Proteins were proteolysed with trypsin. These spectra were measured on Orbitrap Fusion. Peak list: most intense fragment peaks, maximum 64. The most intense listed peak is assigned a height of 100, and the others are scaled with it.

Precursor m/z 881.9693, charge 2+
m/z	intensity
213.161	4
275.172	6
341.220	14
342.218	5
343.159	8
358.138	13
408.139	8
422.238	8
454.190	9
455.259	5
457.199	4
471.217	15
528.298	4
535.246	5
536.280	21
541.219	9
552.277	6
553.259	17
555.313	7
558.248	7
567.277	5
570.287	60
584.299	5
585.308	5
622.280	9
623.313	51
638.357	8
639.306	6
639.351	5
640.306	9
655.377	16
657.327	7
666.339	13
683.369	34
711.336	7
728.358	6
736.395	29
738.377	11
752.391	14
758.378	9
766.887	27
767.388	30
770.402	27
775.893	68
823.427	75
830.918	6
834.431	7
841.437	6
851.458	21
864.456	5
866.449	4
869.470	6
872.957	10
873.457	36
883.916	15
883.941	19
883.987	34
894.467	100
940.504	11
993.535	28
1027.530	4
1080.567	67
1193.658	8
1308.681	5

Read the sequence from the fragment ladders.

Precursor neutral mass is 1761.924 Da (m/z 881.9693, charge state 2+).

y series (read from the C-terminus; start 19.018, water plus a proton):
y? 275.172: +256.154 = a gap that may be K + Q (this step gives no order)
y? 422.238: +147.066 = F
y? 536.280: +114.042 = N
y? 623.313: +87.033 = S
y? 736.395: +113.082 = L/I
y? 823.427: +87.032 = S
y? 894.467: +71.040 = A
y? 993.535: +99.068 = V
y? 1080.567: +87.032 = S
y? 1193.658: +113.091 = L/I
y? 1308.681: +115.023 = D
Delta mass, final y ion to intact peptide (MH+): 454.25 = an unassigned stretch

b-ion ladder, read starting at the N-terminus, from a single proton (1.007):
b2 213.161: +212.154 = a gap that may be L/I + V (this step gives no order)
b3 341.220: +128.059 = Q
b4 455.259: +114.039 = N
b5 570.287: +115.028 = D
b6 683.369: +113.082 = L/I
b7 770.402: +87.033 = S
b8 869.470: +99.068 = V
b9 940.504: +71.034 = A
b10 1027.530: +87.026 = S

Reading, N- to C-terminus: [gap 212.154]QNDLSVASLSNF[gap 256.154] (unresolved stretches are given as masses). L stands for leucine or isoleucine, which have the same mass.

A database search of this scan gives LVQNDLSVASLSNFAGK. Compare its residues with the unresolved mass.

Gap 212.154 -> LV (212.152)
Gap 256.154 -> AGK (256.154)
Its calculated mass is 1761.926 Da, and the precursor gives 1761.924.

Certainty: almost certain
Peak annotations:
b2 213.161
y3 275.172
b3 341.220
internal NDL 343.159
y4 422.238
b4 455.259
internal VQND 457.199
internal QNDL 471.217
y5 536.280
b5-18 552.277
b5-17 553.259
b5 570.287
y6 623.313
a6 655.377
b6-17 666.339
b6 683.369
y7 736.395
b7-18 752.391
y15-18(2+) 766.887
y15-17(2+) 767.388
b7 770.402
y15(2+) 775.893
y8 823.427
b8-18 851.458
b8 869.470
precursor-18(2+) 872.957
precursor-17(2+) 873.457
y9 894.467
b9 940.504
y10 993.535
b10 1027.530
y11 1080.567
y12 1193.658
y13 1308.681